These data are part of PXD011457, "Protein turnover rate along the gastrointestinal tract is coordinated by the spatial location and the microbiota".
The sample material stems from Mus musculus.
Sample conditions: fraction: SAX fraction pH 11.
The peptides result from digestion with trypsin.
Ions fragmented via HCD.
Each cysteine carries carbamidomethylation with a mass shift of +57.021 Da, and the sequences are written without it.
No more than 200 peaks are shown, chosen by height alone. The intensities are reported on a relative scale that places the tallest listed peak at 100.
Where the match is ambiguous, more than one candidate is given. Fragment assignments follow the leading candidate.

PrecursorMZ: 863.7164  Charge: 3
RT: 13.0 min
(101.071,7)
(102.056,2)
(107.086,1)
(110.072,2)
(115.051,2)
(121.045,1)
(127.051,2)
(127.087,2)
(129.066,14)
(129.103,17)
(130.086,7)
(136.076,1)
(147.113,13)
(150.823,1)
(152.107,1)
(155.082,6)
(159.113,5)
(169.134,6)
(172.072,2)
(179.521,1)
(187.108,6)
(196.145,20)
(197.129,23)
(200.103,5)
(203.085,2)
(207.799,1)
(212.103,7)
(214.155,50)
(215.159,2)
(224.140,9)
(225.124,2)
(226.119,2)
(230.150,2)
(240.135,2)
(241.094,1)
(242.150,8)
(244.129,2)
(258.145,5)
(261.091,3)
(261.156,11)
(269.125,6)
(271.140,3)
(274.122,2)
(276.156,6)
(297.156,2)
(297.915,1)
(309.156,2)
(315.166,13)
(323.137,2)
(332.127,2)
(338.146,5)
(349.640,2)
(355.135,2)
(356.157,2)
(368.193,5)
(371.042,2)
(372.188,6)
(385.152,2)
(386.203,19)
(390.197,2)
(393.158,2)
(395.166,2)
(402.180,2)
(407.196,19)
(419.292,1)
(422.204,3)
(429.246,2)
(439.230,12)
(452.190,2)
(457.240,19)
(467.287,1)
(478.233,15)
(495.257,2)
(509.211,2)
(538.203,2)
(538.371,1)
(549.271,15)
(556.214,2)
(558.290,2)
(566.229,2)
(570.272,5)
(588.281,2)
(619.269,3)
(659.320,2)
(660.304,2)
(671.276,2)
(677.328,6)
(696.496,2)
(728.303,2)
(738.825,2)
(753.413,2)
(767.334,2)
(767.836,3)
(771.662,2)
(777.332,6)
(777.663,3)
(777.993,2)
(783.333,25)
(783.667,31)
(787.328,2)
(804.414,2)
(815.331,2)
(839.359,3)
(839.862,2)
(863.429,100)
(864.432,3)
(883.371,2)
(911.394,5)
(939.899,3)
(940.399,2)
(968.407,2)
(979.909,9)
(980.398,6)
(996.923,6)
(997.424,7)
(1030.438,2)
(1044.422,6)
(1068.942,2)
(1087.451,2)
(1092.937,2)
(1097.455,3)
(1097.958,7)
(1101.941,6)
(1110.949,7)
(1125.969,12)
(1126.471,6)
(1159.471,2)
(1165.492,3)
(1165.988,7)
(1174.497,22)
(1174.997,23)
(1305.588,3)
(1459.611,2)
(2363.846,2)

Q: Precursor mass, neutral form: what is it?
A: In daltons, 2588.127, from (m/z − 1.00728) × 3.

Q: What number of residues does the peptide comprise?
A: 33 amino acid residues.

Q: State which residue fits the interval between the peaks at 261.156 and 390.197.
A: The residue mass of glutamate (E) is 129.043, which matches the gap of 129.041.

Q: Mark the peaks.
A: a2+ 214.16, y31+++ isotope 783.67, y31+++ 783.33, y31++ isotope 1175.00, y31++ 1174.50, y1-H2O+ 129.10, y1+ 147.11, y30++ 1125.97, y2+ 261.16, b2-H2O+ 224.14, b2+ 242.15, y29++ isotope 1097.96, y26++ isotope 997.42, internal PGG 212.10, a1+ 101.07, y1-NH3+ 130.09, y31-NH3++ 1165.99, y30++ isotope 1126.47, internal PGGG 269.13, y8+ 777.33, y3-H2O+ 372.19, y26++ 996.92, y23++ 911.39, y6+ 619.27, y29++ 1097.46, y31-H2O++ 1165.49, y24++ 939.90, y19++ isotope 767.84, y15+ 1305.59, y21++ 839.36, b2-NH3+ 225.12, y24++ isotope 940.40, y2-NH3+ 244.13, y3+ 390.20, y19++ 767.33, internal PGGGS 356.16, y25++ 968.41, y18-NH3+ 1459.61, y18++ 738.83, internal GGG 172.07, a2+ isotope 215.16, immonium E 102.06, y28++ 1068.94, y21++ isotope 839.86

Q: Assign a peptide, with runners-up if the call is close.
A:
1. QIPGGGSGGGGSGSGGGGGGSGGGRSAGGDENK: 0.99